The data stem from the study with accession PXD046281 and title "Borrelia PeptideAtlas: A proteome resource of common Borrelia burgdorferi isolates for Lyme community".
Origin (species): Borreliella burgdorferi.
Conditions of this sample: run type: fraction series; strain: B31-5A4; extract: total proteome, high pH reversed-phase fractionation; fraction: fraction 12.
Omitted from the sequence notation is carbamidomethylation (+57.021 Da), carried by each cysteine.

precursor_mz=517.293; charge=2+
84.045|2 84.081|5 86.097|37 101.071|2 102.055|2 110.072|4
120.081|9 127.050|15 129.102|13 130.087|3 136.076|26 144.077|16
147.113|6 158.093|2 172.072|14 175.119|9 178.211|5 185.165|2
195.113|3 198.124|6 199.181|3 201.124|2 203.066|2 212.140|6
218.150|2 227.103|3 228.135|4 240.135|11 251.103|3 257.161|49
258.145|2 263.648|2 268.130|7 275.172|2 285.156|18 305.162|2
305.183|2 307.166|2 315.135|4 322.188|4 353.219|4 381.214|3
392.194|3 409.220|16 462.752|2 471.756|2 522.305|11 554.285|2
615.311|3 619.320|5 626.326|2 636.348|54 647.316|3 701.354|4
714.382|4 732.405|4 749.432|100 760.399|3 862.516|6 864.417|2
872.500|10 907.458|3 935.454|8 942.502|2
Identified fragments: none
Ranking: not identified
Observed mass: 1032.571 Da